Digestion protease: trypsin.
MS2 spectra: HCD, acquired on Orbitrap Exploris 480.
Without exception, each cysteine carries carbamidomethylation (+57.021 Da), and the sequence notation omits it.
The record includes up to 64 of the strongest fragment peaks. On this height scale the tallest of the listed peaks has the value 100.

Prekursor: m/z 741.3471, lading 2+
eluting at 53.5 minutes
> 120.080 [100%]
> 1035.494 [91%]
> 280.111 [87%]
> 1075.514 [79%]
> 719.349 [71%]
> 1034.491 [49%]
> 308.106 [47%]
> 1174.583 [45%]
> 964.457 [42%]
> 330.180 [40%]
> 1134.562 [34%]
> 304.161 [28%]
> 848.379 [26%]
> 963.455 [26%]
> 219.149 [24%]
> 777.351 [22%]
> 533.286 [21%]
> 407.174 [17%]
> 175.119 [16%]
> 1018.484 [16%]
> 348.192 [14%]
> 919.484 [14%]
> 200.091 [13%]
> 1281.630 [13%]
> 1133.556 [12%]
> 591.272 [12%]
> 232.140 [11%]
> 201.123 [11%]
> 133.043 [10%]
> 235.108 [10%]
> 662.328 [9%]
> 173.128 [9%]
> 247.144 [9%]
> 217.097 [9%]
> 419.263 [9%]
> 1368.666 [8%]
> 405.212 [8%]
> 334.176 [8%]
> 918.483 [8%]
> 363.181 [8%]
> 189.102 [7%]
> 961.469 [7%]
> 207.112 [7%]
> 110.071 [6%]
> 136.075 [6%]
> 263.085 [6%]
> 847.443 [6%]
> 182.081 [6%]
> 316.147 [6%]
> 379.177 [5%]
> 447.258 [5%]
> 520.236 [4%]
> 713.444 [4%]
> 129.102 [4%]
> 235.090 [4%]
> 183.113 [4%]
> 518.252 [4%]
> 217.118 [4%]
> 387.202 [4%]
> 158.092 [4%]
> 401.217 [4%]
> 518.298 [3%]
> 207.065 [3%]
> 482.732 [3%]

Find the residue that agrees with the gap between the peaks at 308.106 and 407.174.
The step is 99.068; valine (V) has residue mass 99.068 and matches it.

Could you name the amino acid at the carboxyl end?
Arginine, symbol R.

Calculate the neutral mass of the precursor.
1480.680 Da, which is the difference m/z − 1.00728 multiplied by 2.

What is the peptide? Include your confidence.
1. CFVGGLAWATDER (99%)

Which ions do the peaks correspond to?
y1 (175.119), y2 (304.161), y4 (520.236), y5 (591.272), y6 (777.351), y8 (961.469), y9 (1018.484), y10 (1075.514), y11 (1174.583), b2 (308.106), b3 (407.174), y1-NH3 (158.092), a1 (133.043), a2 (280.111), a3 (379.177), internal FV-CO (219.149), internal FV (247.144), imm. F (120.080)

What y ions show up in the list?
y1, y2, y4, y5, y6, y8, y9, y10 and y11.

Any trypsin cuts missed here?
It has none.

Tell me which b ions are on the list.
b2 and b3.

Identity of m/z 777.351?
Peak m/z 777.351 -> y6: the last 6 residues (WATDER), charge 1+.